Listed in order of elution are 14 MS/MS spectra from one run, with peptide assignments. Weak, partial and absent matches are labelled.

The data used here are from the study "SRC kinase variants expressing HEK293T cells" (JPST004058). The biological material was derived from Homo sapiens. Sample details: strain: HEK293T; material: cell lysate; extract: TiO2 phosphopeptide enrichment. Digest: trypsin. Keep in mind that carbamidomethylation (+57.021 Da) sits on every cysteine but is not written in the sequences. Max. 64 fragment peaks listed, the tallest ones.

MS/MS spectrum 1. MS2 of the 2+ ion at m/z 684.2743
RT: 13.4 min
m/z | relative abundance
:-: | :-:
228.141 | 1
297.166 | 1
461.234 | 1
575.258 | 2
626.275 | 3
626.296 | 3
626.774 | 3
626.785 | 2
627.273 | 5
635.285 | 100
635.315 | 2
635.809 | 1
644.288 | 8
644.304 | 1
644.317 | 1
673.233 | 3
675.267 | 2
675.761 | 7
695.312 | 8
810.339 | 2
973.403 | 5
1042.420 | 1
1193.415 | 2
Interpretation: RAS[Phospho]YDYNQDR (99%)
Annotated peaks:
y5: 695.312
y6: 810.339
y7: 973.403
b5: 673.233
b9: 1193.415
y8-H3PO4: 1042.420
b3-H3PO4: 297.166
b5-H3PO4: 575.258
prec-H3PO4^2: 635.285
prec-H2O^2: 675.267
prec-NH3^2: 675.761

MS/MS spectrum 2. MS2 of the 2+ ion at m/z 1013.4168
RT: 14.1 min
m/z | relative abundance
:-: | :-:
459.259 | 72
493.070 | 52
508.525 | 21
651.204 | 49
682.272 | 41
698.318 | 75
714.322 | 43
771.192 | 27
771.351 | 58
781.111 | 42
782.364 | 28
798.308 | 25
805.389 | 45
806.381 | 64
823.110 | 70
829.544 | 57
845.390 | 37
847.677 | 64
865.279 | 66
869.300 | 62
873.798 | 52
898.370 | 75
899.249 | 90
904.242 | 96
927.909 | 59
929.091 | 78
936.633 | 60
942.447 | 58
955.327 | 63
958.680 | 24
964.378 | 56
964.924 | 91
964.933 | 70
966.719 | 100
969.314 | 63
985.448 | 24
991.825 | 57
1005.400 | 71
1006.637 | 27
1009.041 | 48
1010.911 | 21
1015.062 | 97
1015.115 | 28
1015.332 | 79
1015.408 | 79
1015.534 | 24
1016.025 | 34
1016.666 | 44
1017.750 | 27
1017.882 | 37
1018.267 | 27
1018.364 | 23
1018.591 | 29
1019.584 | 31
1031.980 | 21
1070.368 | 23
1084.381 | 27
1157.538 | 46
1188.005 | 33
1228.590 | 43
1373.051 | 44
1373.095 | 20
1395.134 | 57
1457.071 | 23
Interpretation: TESS[Phospho]PSEASQHSMQSPQK (60%) / TES[Phospho]SPSEASQHSMQSPQK (25%) / something unlisted (15%)
The peaks do not settle the modification site.
Annotated peaks, taking the likeliest candidate:
y4: 459.259
y7: 805.389
y8: 942.447
y10: 1157.538
y11: 1228.590
y14^2: 771.351
y16^2: 898.370
b8: 869.300
b10: 1084.381
y13-NH3^2: 714.322
b6-H2O: 651.204

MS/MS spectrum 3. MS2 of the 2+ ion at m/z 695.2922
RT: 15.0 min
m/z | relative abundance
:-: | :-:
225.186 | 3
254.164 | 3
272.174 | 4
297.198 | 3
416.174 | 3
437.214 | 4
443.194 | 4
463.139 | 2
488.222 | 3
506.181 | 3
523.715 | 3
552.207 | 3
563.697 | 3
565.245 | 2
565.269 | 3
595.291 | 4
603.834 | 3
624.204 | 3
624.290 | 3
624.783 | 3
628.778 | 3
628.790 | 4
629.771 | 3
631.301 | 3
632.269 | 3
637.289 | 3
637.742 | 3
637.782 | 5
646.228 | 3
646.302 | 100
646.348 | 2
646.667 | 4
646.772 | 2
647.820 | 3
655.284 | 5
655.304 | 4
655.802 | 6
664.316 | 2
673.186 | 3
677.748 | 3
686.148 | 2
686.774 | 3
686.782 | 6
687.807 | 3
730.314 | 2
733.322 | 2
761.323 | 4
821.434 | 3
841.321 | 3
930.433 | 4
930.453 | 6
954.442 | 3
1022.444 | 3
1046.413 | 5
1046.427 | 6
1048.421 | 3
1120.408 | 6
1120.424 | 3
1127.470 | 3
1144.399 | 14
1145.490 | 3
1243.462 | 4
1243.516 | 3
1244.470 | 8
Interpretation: RLSDCES[Phospho]TDVK (55%) / RLSDCEST[Phospho]DVK (35%)
The peaks do not settle the modification site.
Annotated peaks, taking the likeliest candidate:
y9: 1120.408
b6: 761.323
b9: 1144.399
b10: 1243.462
b8-H2O^2: 506.181
b9-H3PO4: 1046.427
b9-H3PO4^2: 523.715
b9-H2O^2: 563.697
b10-H3PO4: 1145.490
prec-H3PO4^2: 646.302
prec-NH3^2: 686.774

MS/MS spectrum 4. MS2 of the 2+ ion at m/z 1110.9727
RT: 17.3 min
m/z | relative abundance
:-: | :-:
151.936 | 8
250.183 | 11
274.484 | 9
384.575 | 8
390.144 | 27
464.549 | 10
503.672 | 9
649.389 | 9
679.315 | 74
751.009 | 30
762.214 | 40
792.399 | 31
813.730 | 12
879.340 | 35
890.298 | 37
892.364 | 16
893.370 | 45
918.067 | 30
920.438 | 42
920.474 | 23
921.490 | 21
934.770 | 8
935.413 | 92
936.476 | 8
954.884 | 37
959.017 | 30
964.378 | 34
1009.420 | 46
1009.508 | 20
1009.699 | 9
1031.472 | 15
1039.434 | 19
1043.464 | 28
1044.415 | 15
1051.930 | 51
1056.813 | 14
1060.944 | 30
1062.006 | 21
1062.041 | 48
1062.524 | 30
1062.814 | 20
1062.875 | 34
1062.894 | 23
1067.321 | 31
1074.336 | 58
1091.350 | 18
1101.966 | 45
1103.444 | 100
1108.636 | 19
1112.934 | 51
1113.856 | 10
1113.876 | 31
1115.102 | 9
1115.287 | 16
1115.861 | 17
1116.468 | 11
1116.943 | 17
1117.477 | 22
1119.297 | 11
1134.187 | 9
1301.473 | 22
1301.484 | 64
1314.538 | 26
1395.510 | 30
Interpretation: IHNAENIQPGEQKY[Phospho]EY[Phospho]K (90%)
Annotated peaks:
y2: 390.144
y4: 762.214
y5: 890.298
y9: 1301.484
y13^2: 893.370
b6: 679.315
b7: 792.399
prec-H2O^2: 1101.966

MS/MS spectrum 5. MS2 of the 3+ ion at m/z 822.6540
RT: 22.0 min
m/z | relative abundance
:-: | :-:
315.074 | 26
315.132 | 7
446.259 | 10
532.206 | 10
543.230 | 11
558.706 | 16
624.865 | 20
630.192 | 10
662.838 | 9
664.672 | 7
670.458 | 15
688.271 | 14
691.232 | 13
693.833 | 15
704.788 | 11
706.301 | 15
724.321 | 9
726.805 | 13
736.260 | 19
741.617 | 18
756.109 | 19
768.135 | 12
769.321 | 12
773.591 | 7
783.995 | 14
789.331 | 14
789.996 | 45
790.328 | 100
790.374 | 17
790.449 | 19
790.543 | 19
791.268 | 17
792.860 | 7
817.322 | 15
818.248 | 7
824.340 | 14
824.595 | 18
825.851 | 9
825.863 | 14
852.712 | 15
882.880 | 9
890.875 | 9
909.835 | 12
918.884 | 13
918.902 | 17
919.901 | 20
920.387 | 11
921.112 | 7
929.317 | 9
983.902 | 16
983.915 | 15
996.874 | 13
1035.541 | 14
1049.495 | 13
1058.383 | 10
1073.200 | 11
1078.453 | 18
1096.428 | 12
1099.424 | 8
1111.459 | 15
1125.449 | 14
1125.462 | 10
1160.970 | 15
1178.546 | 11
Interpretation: FS[Phospho]GEEGEIEDDESGTENREEK (90%)
Annotated peaks:
y9: 1049.495
y10: 1178.546
y12^2: 704.788
y13^2: 769.321
y14^2: 825.863
y16^2: 918.884
b2: 315.074
b5: 630.192
b8: 929.317
b9: 1058.383
b5-H3PO4: 532.206
b20-H3PO4^2: 1111.459
prec-H3PO4^3: 789.996
prec-H3PO4^3 iso1: 790.328

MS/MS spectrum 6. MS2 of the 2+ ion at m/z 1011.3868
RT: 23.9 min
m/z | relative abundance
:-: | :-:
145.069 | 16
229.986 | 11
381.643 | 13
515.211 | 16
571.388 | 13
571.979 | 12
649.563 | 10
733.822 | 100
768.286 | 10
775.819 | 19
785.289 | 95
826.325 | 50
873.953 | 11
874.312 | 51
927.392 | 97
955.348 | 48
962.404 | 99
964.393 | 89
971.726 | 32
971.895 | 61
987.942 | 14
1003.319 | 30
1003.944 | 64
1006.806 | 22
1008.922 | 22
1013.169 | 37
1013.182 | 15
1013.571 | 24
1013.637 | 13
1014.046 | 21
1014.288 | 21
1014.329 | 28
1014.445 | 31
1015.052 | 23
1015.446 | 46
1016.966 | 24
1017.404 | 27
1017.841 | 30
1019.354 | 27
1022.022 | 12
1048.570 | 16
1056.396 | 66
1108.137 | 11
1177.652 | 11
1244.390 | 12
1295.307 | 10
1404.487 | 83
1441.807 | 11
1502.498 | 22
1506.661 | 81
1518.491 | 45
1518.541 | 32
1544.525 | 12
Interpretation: [Gln->pyro-Glu]-QY[Phospho]SDRLECCENEVEK (85%) / something unlisted (15%)
Annotated peaks:
b6: 826.325
b7: 955.348
b10: 1404.487
b11: 1518.491
prec-H3PO4^2: 962.404

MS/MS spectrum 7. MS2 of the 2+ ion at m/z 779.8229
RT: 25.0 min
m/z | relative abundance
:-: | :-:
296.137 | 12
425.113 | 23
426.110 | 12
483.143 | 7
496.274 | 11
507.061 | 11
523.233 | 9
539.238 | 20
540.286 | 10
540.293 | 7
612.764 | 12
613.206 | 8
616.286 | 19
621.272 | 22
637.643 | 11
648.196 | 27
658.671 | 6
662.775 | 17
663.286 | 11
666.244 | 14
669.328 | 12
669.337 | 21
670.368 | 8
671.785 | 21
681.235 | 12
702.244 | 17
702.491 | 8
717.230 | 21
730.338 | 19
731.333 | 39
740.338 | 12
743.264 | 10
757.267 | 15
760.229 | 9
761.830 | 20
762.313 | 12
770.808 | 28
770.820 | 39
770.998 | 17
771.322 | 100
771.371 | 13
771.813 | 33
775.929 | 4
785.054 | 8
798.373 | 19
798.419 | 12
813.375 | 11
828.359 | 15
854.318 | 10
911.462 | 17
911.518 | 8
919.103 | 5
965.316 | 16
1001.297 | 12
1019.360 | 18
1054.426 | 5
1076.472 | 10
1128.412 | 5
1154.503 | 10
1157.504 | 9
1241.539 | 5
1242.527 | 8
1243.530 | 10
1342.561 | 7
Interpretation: ESTSY[Phospho]IEEHIDR (99%)
Annotated peaks:
y4: 540.286
y5: 669.328
y6: 798.373
y7: 911.462
y8: 1154.503
y9: 1241.539
y9^2: 621.272
y10: 1342.561
y10^2: 671.785
b5: 648.196
b8: 1019.360
y10-H2O^2: 662.775
y10-NH3^2: 663.286
b6-H2O: 743.264
prec-H2O^2: 770.820
prec-NH3^2: 771.322

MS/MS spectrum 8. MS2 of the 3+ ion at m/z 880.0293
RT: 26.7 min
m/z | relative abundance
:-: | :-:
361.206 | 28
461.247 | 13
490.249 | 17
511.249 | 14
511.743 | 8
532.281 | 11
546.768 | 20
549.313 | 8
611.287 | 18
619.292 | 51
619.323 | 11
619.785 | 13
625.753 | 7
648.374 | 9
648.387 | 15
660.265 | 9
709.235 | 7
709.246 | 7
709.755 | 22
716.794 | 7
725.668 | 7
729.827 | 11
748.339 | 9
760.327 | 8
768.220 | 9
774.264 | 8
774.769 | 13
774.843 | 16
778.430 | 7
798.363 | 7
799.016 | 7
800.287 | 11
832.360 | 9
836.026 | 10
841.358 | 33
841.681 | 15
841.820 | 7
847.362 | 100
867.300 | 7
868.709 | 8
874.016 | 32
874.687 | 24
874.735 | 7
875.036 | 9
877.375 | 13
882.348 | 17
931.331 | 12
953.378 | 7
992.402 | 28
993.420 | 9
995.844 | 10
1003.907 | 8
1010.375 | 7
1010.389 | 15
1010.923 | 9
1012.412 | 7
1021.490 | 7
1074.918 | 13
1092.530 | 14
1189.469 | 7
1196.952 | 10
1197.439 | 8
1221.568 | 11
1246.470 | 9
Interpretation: HREREAANEAGDSS[Phospho]QDEAEDDVK (30%) / HREREAANEAGDS[Phospho]SQDEAEDDVK (25%) / something unlisted (45%)
The peaks do not settle the modification site.
Annotated peaks, taking the likeliest candidate:
y3: 361.206
y12^2: 709.246
b11: 1221.568
b11^2: 611.287
b21^2: 1196.952
b22^2: 1246.470
y10-H2O: 1197.439
y12-H3PO4^2: 660.265
prec-H3PO4^3: 847.362
prec-H2O^3: 874.016

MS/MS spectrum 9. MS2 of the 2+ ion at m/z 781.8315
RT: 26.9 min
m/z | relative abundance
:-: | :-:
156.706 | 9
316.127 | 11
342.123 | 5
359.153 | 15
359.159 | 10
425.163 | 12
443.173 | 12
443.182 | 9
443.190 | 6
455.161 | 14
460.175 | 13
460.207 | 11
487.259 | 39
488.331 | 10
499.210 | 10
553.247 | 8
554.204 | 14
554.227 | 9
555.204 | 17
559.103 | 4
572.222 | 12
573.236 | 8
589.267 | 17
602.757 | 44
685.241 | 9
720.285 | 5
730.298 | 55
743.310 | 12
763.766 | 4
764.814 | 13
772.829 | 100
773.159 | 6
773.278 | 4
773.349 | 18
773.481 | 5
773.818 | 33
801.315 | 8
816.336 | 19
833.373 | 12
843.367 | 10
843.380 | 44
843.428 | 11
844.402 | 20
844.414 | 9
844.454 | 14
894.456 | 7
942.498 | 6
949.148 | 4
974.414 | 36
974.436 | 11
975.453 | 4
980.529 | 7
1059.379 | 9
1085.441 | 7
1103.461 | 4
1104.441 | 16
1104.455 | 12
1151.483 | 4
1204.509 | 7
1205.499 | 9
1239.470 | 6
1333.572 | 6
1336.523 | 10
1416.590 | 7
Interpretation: QTETEMLY[Phospho]GSAPR (99%)
Annotated peaks:
y5: 487.259
y6: 730.298
y7: 843.380
y8: 974.414
y9: 1103.461
y10: 1204.509
y10^2: 602.757
y11: 1333.572
b3: 359.159
b4: 460.207
b6: 720.285
b7: 833.373
y9-H2O: 1085.441
y12-H2O: 1416.590
b3-NH3: 342.123
b4-NH3: 443.173
b5-NH3: 572.222
b7-NH3: 816.336
b8-NH3: 1059.379
prec-H2O^2: 772.829

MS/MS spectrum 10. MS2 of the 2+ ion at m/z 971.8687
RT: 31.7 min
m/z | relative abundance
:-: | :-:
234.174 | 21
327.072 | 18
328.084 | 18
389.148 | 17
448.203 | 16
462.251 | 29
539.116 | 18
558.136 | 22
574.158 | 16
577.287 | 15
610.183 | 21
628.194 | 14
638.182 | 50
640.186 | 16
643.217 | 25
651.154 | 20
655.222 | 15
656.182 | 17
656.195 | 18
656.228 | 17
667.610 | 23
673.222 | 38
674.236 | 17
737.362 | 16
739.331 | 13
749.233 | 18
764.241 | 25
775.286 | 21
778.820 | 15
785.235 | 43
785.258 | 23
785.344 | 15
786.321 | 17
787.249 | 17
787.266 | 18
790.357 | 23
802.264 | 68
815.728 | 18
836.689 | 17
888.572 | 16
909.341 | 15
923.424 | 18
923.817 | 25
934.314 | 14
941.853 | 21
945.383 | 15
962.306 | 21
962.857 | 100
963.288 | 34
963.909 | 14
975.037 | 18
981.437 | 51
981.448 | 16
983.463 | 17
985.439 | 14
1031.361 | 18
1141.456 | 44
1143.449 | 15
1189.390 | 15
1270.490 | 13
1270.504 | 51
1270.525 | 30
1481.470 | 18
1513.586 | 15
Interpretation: QY[Phospho]DSVECPFCDEVSK (99%)
Annotated peaks:
y4: 462.251
y5: 577.287
y8: 981.437
y9: 1141.456
y10: 1270.504
y13^2: 786.321
b4: 574.158
b5: 673.222
b6: 802.264
b7: 962.306
b11: 1481.470
b5-H2O: 655.222
b5-NH3: 656.195
b6-NH3: 785.235
b9-NH3: 1189.390
prec-H2O^2: 962.857
int(VEC): 389.148

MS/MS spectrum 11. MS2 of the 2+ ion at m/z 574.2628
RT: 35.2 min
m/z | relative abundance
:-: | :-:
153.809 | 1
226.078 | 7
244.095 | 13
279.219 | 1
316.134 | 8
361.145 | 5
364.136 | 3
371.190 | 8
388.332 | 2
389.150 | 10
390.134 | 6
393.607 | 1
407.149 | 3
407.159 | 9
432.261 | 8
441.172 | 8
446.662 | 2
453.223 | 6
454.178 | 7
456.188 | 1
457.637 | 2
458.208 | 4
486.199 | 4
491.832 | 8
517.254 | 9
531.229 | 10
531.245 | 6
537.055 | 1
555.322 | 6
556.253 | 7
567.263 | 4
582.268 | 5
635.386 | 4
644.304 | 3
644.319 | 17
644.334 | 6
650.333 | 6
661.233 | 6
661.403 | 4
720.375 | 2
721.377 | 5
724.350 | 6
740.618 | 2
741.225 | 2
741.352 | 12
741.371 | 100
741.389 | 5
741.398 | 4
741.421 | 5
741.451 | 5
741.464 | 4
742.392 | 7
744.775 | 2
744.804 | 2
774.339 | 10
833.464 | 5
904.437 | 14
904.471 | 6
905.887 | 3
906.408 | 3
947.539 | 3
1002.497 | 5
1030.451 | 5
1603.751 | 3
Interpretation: ENYPLY[Phospho]IR (99%)
Annotated peaks:
y3: 531.229
y4: 644.319
y5: 741.371
y5^2: 371.190
y6: 904.437
b2: 244.095
b3: 407.159
y5-NH3: 724.350
b3-H2O: 389.150
b3-NH3: 390.134
b4-H2O: 486.199
int(PLY[Phospho]): 454.178
int(PLY[Phospho]I): 567.263

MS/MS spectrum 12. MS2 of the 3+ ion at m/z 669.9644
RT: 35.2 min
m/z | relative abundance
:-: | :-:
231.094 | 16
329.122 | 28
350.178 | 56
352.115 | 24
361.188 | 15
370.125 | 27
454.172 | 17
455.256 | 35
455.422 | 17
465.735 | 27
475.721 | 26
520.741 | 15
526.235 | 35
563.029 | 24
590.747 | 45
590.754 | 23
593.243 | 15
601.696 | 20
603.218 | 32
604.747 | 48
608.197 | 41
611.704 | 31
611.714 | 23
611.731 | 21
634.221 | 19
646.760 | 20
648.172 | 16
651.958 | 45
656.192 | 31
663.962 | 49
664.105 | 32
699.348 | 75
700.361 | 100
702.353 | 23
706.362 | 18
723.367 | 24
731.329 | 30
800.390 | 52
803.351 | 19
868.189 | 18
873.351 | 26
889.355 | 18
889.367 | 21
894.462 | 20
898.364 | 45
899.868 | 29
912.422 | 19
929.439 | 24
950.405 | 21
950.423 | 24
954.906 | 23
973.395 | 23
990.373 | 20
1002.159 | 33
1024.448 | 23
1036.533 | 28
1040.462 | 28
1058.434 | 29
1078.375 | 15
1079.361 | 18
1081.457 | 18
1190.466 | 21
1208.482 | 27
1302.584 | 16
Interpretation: VIY[Phospho]HLDEEETPY[Phospho]LVK (99%)
Annotated peaks:
y5: 699.348
y5^2: 350.178
y6: 800.390
y7: 929.439
y13^2: 898.364
y14^2: 954.906
b4: 593.243
b7: 950.405
b9: 1208.482
b9^2: 604.747
y8-H2O: 1040.462
y8-H2O^2: 520.741
y13-H2O^2: 889.355
b6-H2O: 803.351
b9-H2O: 1190.466
prec-H2O^3: 663.962
int(PY[Phospho]L): 454.172

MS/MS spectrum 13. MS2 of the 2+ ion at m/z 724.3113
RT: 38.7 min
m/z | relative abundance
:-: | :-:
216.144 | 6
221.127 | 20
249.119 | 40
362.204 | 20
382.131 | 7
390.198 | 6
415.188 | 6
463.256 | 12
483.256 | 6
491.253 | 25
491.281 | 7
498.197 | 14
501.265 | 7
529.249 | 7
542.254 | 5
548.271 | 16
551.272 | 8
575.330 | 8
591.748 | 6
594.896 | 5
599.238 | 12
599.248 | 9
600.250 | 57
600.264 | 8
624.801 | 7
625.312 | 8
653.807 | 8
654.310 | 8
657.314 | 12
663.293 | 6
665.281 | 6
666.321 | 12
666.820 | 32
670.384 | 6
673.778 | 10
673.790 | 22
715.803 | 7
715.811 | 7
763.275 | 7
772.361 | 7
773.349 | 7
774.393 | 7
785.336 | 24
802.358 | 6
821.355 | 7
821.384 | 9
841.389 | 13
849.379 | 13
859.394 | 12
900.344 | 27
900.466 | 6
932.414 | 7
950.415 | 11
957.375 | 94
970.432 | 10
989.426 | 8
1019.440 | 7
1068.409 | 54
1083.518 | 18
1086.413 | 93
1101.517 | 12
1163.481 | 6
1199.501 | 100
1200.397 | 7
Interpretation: TFLEGDWTS[Phospho]PSK (60%) / TFLEGDWTSPS[Phospho]K (40%)
The peaks do not settle the modification site.
Annotated peaks, taking the likeliest candidate:
y4: 498.197
y5: 599.248
y6: 785.336
y7: 900.344
y8: 957.375
y9: 1086.413
y10: 1199.501
y10^2: 600.250
y11^2: 673.790
b2: 249.119
b3: 362.204
b4: 491.253
b5: 548.271
b6: 663.293
b7: 849.379
b8: 950.415
y5-H3PO4: 501.265
y7-H3PO4: 802.358
y8-H3PO4: 859.394
y9-H2O: 1068.409
y10-H3PO4: 1101.517
y10-H3PO4^2: 551.272
y10-NH3^2: 591.748
y11-H3PO4^2: 624.801
y11-NH3^2: 665.281
b8-H2O: 932.414
b9-H3PO4: 1019.440
a2: 221.127
a4: 463.256
a7: 821.384
prec-NH3^2: 715.803

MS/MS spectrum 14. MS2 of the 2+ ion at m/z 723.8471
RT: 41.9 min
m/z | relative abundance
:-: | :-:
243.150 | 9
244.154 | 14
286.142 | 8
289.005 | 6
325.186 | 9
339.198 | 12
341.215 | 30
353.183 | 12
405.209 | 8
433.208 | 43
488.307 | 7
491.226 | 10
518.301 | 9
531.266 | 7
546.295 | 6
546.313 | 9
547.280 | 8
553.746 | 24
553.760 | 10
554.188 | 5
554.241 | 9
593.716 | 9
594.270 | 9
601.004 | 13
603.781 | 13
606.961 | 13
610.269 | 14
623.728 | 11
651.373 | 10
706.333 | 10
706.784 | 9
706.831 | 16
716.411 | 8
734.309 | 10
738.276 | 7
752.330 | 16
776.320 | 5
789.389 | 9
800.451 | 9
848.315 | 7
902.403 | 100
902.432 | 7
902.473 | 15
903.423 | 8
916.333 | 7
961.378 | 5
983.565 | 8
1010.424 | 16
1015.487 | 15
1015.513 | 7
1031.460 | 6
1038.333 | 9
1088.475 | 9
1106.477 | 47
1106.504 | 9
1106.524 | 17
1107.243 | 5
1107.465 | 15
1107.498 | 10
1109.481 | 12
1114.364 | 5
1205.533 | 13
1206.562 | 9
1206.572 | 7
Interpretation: IQVPDY[Phospho]YDIIK (80%) / IQVPDYY[Phospho]DIIK (5%)
The peaks do not settle the modification site.
Annotated peaks, taking the likeliest candidate:
y4: 488.307
y5: 651.373
y8: 1106.477
y8^2: 553.746
y9: 1205.533
b3: 341.215
y8-H2O: 1088.475
y9-H2O^2: 594.270
Likely also present: DAVFIPAGWDNDK/2 at m/z 724.35, with b4 433.208, b5 546.295, y6 734.309, y8 902.403, y9 1015.487